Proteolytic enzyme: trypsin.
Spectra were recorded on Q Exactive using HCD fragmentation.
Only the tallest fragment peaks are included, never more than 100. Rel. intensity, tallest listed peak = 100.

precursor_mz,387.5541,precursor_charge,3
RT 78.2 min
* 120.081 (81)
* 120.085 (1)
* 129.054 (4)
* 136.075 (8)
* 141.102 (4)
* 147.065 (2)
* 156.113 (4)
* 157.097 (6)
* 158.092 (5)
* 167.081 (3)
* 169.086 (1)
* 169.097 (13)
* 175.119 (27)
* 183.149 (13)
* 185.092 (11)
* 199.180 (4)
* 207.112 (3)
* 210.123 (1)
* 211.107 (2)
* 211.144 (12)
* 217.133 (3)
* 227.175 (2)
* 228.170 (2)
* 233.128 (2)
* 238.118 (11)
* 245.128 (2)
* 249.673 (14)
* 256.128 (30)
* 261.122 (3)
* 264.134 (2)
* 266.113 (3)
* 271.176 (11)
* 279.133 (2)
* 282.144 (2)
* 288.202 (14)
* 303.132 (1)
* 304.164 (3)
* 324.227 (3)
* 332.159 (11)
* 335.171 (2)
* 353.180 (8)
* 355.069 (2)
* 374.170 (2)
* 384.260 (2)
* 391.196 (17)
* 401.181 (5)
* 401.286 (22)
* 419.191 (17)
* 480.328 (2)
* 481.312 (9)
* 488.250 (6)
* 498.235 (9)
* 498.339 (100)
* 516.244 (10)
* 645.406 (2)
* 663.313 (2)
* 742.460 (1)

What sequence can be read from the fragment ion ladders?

The precursor, m/z 387.5541 with charge state 3+, has neutral mass 1159.640 Da.

y series from the C-terminal end, starting value H2O + H+ (19.018):
y1 175.119: +156.101 = R
y2 288.202: +113.083 = L/I
y3 401.286: +113.084 = L/I
y4 498.339: +97.053 = P
y5 645.406: +147.067 = F
y6 742.460: +97.054 = P
From the final y ion to the full peptide (MH+): 418.19 = residues not identified by this step

b ions read from the N-terminal end; the starting point is a proton (1.007):
b2 185.092: +184.085 = a mass that would fit P + S
b3 256.128: +71.036 = A
b4 419.191: +163.063 = Y
b5 516.244: +97.053 = P
b6 663.313: +147.069 = F

Reading, N- to C-terminus: (184.085 Da)AYPFPLLR (unresolved stretches are given as masses). I and L are not distinguished.

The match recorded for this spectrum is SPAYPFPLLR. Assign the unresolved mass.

184.085: SP, 184.085 by calculation
Its calculated mass is 1159.639 Da, and the precursor gives 1159.640.

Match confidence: confident
Fragment ions:
175.119 → y1 +R
288.202 → y2 +L
401.286 → y3 +L
498.339 → y4 +P
249.673 → y4²⁺
645.406 → y5 +F
742.460 → y6 +P
185.092 → b2 +SP
256.128 → b3 +A
419.191 → b4 +Y
516.244 → b5 +P
663.313 → b6 +F
158.092 → y1-NH3
271.176 → y2-NH3
384.260 → y3-NH3
480.328 → y4-H2O
481.312 → y4-NH3
167.081 → b2-H2O
238.118 → b3-H2O
401.181 → b4-H2O
498.235 → b5-H2O
157.097 → a2
391.196 → a4
488.250 → a5
141.102 → internal PA-CO
169.097 → internal PA
183.149 → internal PL-CO
199.180 → internal LL-CO
211.144 → internal PL
217.133 → internal PF-CO
227.175 → internal LL
233.128 → internal YP-CO
245.128 → internal PF
261.122 → internal YP
324.227 → internal PLL
332.159 → internal PAY
120.081 → imm(F)
136.075 → imm(Y)